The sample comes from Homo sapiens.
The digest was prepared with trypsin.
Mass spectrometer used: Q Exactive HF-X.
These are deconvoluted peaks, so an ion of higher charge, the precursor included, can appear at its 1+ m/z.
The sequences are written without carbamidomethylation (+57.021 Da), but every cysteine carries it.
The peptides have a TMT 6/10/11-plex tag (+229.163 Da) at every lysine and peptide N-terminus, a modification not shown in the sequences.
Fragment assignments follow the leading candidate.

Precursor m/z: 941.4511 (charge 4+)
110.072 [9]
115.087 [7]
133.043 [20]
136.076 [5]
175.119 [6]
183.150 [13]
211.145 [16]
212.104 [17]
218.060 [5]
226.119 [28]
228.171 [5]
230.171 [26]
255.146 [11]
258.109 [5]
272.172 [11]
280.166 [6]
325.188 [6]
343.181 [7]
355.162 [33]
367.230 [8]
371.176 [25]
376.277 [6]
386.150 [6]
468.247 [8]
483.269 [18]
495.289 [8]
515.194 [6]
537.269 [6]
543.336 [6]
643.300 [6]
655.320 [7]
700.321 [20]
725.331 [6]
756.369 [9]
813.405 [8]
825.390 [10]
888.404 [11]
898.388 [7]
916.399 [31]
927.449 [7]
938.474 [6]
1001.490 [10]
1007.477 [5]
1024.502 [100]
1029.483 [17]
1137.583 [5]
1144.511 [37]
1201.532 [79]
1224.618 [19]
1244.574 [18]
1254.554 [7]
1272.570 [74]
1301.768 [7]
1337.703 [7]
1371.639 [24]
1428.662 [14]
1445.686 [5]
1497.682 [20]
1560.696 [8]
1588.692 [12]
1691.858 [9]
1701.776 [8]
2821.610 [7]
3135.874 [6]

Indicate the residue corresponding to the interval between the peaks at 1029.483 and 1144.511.
Taking the difference yields 115.028, in agreement with aspartate (D), residue mass 115.027.

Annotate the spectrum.
- 175.12: y1+
- 272.17: y2+
- 483.27: y4+
- 643.30: y5+
- 700.32: y6+
- 813.41: y7+
- 927.45: y8+
- 1024.50: y9+
- 1137.58: y10+
- 1224.62: y11+
- 1337.70: y12+
- 1691.86: y15+
- 367.23: b1+
- 495.29: b2+
- 655.32: b3+
- 756.37: b4+
- 916.40: b5+
- 1029.48: b6+
- 1144.51: b7+
- 1201.53: b8+
- 1272.57: b9+
- 1371.64: b10+
- 1428.66: b11+
- 1588.69: b12+
- 1701.78: b13+
- 255.15: y2-NH3+
- 1007.48: y9-NH3+
- 898.39: b5-H2O+
- 1254.55: b9-H2O+
- 888.40: a5+
- 1001.49: a6+
- 1244.57: a9+
- 1560.70: a12+
- 183.15: internal IP-CO
- 211.15: internal IP
- 212.10: internal PN
- 218.06: internal GC
- 226.12: internal PQ
- 258.11: internal QE
- 325.19: internal LPN
- 355.16: internal PQE
- 371.18: internal CIP
- 386.15: internal CPQ
- 468.25: internal PQEL
- 515.19: internal CPQE
- 725.33: internal PLCPQE
- 110.07: H immonium
- 133.04: C(cam) immonium
- 230.17: whole tag

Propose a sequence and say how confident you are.
1) HQCTCIDGAVGCIPLCPQELSLPNLGCPNPR (confidence 99%)

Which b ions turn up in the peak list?
b1, b2, b3, b4, b5, b6, b7, b8, b9, b10, b11, b12 and b13.

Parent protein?
CCN family member 1 (CCN1, O00622), residues 119 to 149.

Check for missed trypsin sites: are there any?
None.